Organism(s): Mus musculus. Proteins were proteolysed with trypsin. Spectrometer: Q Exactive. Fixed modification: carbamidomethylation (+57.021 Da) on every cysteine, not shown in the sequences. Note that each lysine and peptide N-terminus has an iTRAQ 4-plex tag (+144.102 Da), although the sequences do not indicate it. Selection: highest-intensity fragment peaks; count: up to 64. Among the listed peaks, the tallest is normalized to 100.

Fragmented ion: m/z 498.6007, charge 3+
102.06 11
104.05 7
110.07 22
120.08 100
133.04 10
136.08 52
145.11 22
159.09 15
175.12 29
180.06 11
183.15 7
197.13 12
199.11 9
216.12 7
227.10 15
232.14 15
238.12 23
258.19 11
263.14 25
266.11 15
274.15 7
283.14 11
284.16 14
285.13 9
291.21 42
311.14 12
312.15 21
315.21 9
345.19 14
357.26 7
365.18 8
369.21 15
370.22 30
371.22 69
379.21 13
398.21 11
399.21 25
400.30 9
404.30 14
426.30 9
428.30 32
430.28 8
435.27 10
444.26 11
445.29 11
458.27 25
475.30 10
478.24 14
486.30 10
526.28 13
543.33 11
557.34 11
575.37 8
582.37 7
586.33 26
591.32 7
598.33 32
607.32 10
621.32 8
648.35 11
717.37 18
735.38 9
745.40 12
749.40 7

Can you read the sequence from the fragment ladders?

Precursor m/z 498.6007, charge 3+, neutral mass 1492.780 Da.

y-ion series, C-terminus onward, starting at 19.018 (water plus a proton):
y1 175.12: +156.10 = R
y3 435.27: +260.15 = possibly F + L/I
y4 598.33: +163.06 = Y
y5 745.40: +147.07 = F
Remaining mass between the last y ion and MH+: 748.39 = a stretch that the mass alone does not identify

b series, read from the N-terminus, starting from a proton (1.007):
b1 274.15: +273.14 = E with the terminal +144.10
b2 345.19: +71.04 = A
b3 458.27: +113.08 = L/I
b4 586.33: +128.06 = Q
b5 749.40: +163.07 = Y

What the steps support is EALQYFY(260.15 Da)R; they leave the rest open. Mass does not tell L from I, so L stands for either.

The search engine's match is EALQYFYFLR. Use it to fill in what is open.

- FL: calculated 260.152, observed 260.15
Whole peptide: calculated 1492.784 Da, measured 1492.780.

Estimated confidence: almost certain
Annotated peaks:
ion	m/z
Imm-E	102.06
Imm-F	120.08
Imm-Y	136.08
intact tag	145.11
y(1)	175.12
b(1)	274.15
b(2)	345.19
a(3)	430.28
y(3)	435.27
b(3)	458.27
b(4)	586.33
y(4)	598.33
y(5)	745.40
b(5)	749.40